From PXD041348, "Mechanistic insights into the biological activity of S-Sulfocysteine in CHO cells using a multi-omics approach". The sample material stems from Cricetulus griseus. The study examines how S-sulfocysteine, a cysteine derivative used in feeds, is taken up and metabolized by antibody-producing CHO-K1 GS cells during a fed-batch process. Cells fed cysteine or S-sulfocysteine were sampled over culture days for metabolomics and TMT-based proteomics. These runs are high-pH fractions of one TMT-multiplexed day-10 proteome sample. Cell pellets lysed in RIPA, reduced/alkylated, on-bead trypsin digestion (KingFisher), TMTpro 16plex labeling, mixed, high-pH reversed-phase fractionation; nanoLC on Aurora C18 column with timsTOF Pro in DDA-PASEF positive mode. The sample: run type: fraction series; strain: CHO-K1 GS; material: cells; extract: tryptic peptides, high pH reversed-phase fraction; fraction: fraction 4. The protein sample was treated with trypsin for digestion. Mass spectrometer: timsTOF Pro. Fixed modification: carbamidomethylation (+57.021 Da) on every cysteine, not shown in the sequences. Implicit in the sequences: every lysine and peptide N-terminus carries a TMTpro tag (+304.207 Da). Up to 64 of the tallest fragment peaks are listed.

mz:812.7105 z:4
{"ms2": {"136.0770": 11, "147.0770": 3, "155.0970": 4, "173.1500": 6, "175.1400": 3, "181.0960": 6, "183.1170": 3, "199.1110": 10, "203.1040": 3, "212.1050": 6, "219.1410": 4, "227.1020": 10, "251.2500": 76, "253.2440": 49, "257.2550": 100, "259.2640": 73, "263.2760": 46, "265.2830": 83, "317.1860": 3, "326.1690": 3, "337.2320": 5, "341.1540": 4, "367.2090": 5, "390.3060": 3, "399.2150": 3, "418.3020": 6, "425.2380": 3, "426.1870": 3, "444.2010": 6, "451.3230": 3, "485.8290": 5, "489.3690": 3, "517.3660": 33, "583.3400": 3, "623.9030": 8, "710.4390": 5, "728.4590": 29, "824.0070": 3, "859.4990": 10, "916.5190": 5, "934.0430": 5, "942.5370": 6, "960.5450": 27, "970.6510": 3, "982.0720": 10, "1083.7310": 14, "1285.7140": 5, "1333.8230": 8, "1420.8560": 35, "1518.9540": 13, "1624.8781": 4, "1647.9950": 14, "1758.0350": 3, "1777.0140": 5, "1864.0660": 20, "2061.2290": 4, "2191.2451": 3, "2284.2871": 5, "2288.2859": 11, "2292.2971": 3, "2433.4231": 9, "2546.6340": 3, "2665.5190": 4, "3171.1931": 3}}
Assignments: imm Y at 136.0770; internal-PEV at 326.1690; a1 at 390.3060; b1 at 418.3020; internal-PEVV at 425.2380; y1 at 451.3230; y3^2+ at 485.8290; a2 at 489.3690; b2 at 517.3660; y5^2+ at 623.9030; b4-H2O at 710.4390; b4 at 728.4590; b5 at 859.4990; b6-H2O at 942.5370; b6 at 960.5450; y3 at 970.6510; y12^2+ at 982.0720; y4 at 1083.7310; b9 at 1285.7140; y6 at 1333.8230; y7 at 1420.8560; y9 at 1647.9950; y10 at 1777.0140; y11 at 1864.0660; y14 at 2191.2451; y15 at 2288.2859
Possible sequences:
1. LVPNMTPEVVSEQVSSYLSKK	99%
PTMs: only the fixed ones | Matched intensity: 33% | Backbone bonds with an ion: 16 of 20 | Source protein: Cytosolic non-specific dipeptidase (Cndp2, G3I692) | Protein's organism: Cricetulus griseus | Measured neutral mass: 3246.813 Da | Residues whose order the peaks leave open: P3-N4, E8-V9, Q13-V14, S19-K20